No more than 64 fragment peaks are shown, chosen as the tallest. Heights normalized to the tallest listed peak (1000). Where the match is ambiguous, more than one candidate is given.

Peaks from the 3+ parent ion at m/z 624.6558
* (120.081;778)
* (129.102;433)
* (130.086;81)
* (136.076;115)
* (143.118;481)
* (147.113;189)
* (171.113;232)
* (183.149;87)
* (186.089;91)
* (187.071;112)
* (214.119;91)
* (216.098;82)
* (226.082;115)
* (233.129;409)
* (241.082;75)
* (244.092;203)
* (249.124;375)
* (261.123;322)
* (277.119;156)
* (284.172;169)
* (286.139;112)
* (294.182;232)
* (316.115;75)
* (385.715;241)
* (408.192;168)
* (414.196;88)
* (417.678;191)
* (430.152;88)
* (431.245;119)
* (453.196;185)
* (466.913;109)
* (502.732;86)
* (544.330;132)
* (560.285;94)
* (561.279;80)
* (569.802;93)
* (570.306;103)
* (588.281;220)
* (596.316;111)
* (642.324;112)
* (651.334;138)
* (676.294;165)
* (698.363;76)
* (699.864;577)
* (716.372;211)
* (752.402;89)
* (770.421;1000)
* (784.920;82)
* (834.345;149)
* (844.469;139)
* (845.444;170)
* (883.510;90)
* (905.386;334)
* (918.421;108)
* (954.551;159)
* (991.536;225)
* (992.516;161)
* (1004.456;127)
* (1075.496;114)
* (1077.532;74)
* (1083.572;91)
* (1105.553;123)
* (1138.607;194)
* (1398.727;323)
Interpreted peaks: 147.113 y1, 284.172 y2, 431.245 y3, 560.285 y4, 770.421 y6, 385.715 y6 2+, 883.510 y7, 954.551 y8, 277.119 b2, 676.294 b7, 918.421 b9, 129.102 y1-H2O, 130.086 y1-NH3, 752.402 y6-H2O, 249.124 a2, 186.089 internal-GGA, 226.082 internal-EGG-H2O, 244.092 internal-EGG, 286.139 internal-AVD, 120.081 imm F
Possible identities:
#1 FEGGAVDLEAIPLEFHK | 0.99
Elemental formula: C87H130N20O26; Mass error: -0.5 ppm; Protein match: Serpin peptidase inhibitor, clade D (heparin cofactor), member 1 (serpind1, A0A8C4F9N2); Observed mass: 1870.946 Da; Cleavage: one end was not made by the enzyme

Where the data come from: Sample: Dicentrarchus labrax. Experimental condition: material: blood serum. Protease: trypsin. Spectra were acquired on Orbitrap Exploris 480.